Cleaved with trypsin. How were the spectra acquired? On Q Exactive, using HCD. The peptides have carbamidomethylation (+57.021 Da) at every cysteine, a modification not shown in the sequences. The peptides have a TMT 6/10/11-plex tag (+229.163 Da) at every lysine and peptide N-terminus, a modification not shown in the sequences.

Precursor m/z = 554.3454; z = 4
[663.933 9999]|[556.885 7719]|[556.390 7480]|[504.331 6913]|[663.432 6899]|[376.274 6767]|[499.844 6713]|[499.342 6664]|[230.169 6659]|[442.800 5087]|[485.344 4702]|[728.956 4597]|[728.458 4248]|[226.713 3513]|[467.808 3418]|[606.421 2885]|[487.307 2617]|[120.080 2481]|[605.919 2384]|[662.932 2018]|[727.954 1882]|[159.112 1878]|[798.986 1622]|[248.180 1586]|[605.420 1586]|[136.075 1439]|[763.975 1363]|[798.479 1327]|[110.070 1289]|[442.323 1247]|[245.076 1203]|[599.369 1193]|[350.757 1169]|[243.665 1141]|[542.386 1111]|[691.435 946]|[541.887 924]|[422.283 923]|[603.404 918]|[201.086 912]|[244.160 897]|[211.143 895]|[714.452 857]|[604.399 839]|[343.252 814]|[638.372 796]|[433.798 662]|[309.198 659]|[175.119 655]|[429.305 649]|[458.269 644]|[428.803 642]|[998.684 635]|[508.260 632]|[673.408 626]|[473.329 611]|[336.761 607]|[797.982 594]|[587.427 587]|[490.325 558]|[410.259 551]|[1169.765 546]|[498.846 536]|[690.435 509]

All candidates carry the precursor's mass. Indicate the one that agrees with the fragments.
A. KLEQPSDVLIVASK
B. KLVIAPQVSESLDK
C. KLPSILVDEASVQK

C; KLPSILVDEASVQK. The number of matched b and y ions is 3 for A, 5 for B and 10 for C.

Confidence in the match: secure, 99%
Peak identities: 230.169 whole tag | 244.160 y2-NH3 2+ | 350.757 b2 2+ | 376.274 y1 | 433.798 b4-H2O 2+ | 442.800 b4 2+ | 487.307 y2-NH3 | 499.342 b5 2+ | 499.844 b5 2+ isotope | 504.331 y2 | 587.427 b1 | 603.404 y3 | 605.420 b7 2+ | 662.932 b8 2+ | 673.408 y4-NH3 | 690.435 y4 | 797.982 b11-NH3 2+